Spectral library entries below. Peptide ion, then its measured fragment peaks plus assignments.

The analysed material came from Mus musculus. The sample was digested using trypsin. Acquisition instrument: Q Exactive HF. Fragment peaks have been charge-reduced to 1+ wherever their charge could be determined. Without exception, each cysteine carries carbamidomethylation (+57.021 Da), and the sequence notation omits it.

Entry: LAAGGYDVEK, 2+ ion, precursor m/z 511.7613
101.072 <3> int. AG-28
110.072 <12>
115.087 <6> int. AA-28
120.081 <9>
129.066 <5> int. AG
129.103 <11> y1-18
130.087 <4> y1-17
136.076 <23> imm Y
143.082 <6> int. AA
147.113 <12> y1
156.077 <3>
157.097 <14>
157.134 <100> a2
167.082 <3>
175.119 <6>
185.092 <16>
185.129 <82> b2
185.165 <20>
187.108 <2>
201.124 <2>
211.144 <4>
213.160 <5>
235.144 <17>
240.135 <3>
256.166 <5> b3
258.145 <9> y2-18
263.139 <6>
265.119 <3>
266.161 <6>
276.156 <13> y2
284.172 <14>
304.162 <6>
321.156 <3>
336.120 <4> int. GYD
366.160 <6>
373.209 <7>
375.224 <14> y3
384.171 <2>
393.141 <8> int. GGYD
415.212 <2>
418.173 <3>
425.197 <3>
446.167 <5>
464.178 <9>
464.215 <3>
490.251 <8> y4
492.210 <2>
518.225 <2>
530.258 <8>
535.252 <4>
561.288 <3>
563.247 <5>
627.310 <69>
653.315 <4> y5
660.357 <3>
692.289 <3>
710.336 <12> y6
714.342 <9>
759.426 <9>
767.358 <40> y7
811.395 <29>
838.395 <70> y8
909.432 <29> y9
1021.583 <7>
Posterior probability: 99%

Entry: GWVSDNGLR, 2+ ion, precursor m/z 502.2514
101.072 <3>
102.056 <3>
110.072 <3>
116.071 <2>
120.081 <21>
129.103 <65>
130.050 <9>
130.065 <9>
132.081 <42>
132.102 <3>
136.076 <15>
143.118 <4>
147.077 <12>
147.113 <4>
155.082 <2>
157.134 <2>
158.093 <2> y1-17
159.092 <6> imm W
169.134 <2>
170.060 <3>
173.129 <3>
175.119 <17> y1
185.092 <3>
185.129 <4>
185.165 <2>
187.087 <28>
187.108 <3> int. VS
199.087 <6>
200.103 <5>
201.087 <2>
201.124 <7>
215.139 <2>
216.113 <60> a2
218.114 <3>
219.150 <4>
226.098 <2> b2-18
226.119 <4>
227.082 <3>
230.247 <2>
231.113 <3>
244.108 <100> b2
247.144 <3>
249.124 <3>
262.155 <6>
288.204 <4> y2
292.166 <4>
298.155 <2>
299.062 <2>
300.192 <4>
343.177 <3> b3
345.225 <3> y3
385.256 <12>
391.161 <3>
442.242 <3> y4-17
459.221 <3>
459.268 <32> y4
500.284 <3>
515.314 <2>
558.289 <5>
574.295 <9> y5
661.327 <69> y6
710.420 <12>
711.423 <17>
760.395 <60> y7
Posterior probability: 99%

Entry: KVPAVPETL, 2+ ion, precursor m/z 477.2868
104.124 <2>
110.072 <4>
120.081 <16>
129.102 <100>
130.086 <9>
132.102 <51> y1
133.086 <4>
136.076 <8>
143.118 <6>
147.113 <13>
169.061 <3>
169.097 <22>
169.134 <11>
173.128 <4>
175.119 <8>
181.133 <3>
183.113 <2>
183.149 <11>
185.165 <3>
187.071 <9>
187.144 <10>
197.128 <2>
199.108 <15>
199.180 <7>
200.176 <4> a2
201.123 <11>
210.160 <2> b2-18
211.144 <5> b2-17
212.103 <4>
215.139 <18> y2-18
227.102 <55>
228.171 <14> b2
228.846 <7>
233.150 <46> y2
258.145 <4>
260.197 <4>
268.165 <77> int. VPA
299.244 <4>
310.140 <10> int. PET-18
310.212 <4>
326.171 <3> int. VPE
328.150 <27> int. PET
328.702 <4>
344.182 <3> y3-18
351.239 <11>
355.124 <7>
365.218 <2> int. PAVP
367.234 <5> int. VPAV
396.261 <2> b4
405.213 <3>
423.223 <2>
441.234 <33> y4-18
459.245 <42> y4
460.276 <5>
467.334 <23> a5
470.334 <8>
494.260 <10> int. PAVPE
495.329 <36> b5
629.372 <2>
656.396 <9>
721.424 <11> b7
726.427 <4>
804.462 <2> b8-18
822.471 <2> b8
Posterior probability: 99%

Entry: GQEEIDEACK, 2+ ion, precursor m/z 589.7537
101.072 <5> imm Q
102.056 <9> imm E
110.072 <7>
124.040 <3>
129.066 <32>
129.103 <25> y1-18
130.050 <10>
130.087 <8> y1-17
133.043 <8> imm C(cam)
136.076 <5>
141.066 <16>
147.077 <14>
147.113 <17> y1
152.035 <19>
158.093 <7> a2
159.077 <3>
169.061 <74> b2-17
175.087 <6>
175.119 <7>
186.088 <100> b2
187.072 <8>
187.144 <6>
197.129 <3>
204.098 <6>
213.087 <6>
215.139 <3>
217.082 <3> int. DE-28
229.119 <4> int. ID
231.098 <4> int. EE-28
232.076 <3> int. AC
241.082 <17> int. EE-18
245.077 <8> int. DE
259.093 <11> int. EE
270.109 <6>
281.077 <6>
289.133 <4> y2-18
290.117 <3> y2-17
291.130 <3>
298.104 <18> b3-17
307.144 <45> y2
315.130 <18> b3
316.115 <7> int. DEA
358.161 <4> int. EID
364.114 <3>
370.125 <4>
378.181 <32> y3
381.141 <4>
409.136 <4>
410.120 <3>
427.147 <8> b4-17
444.173 <5> b4
469.194 <4>
476.146 <3> int. DEAC
489.214 <7> y4-18
507.224 <25> y4
512.236 <4>
622.251 <56> y5
735.335 <39> y6
813.458 <5>
846.367 <7> y7-18
864.378 <32> y7
975.410 <13> y8-18
993.421 <49> y8
1103.470 <3> y9-18
Posterior probability: 99%

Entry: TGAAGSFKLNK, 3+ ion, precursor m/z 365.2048
101.072 <44>
104.017 <4>
110.072 <8>
113.072 <12>
115.051 <5>
115.087 <31>
120.081 <34> imm F
127.087 <22>
129.066 <56>
129.103 <100> y1-18
130.087 <27> y1-17
131.082 <37> y2^2
136.076 <25>
141.066 <8> b2-18
143.082 <20>
147.113 <41> y1
155.082 <34>
157.134 <4>
159.077 <52> b2
159.092 <5>
167.082 <4>
171.077 <3>
173.092 <4>
173.129 <5>
175.119 <22>
183.150 <10>
185.092 <4>
197.129 <5>
198.088 <4> int. AGS-18
200.103 <12> int. GAA
201.124 <4>
207.113 <7>
212.103 <7> b3-18
216.098 <5> int. AGS
218.150 <8>
226.119 <4>
230.114 <5> b3
240.135 <4>
244.130 <4> y2-17
244.166 <4>
261.155 <15> y2
272.172 <4>
276.171 <12>
284.124 <5>
288.203 <6>
308.181 <6>
361.199 <16>
374.240 <15> y3
392.157 <4>
476.226 <5>
490.238 <4>
502.335 <10> y4
515.299 <5>
529.347 <6>
533.310 <8>
577.274 <6>
604.347 <5>
614.357 <6>
615.359 <9>
649.404 <12> y5
736.436 <8> y6
793.458 <39> y7
864.495 <24> y8
992.553 <4> y10
Posterior probability: 99%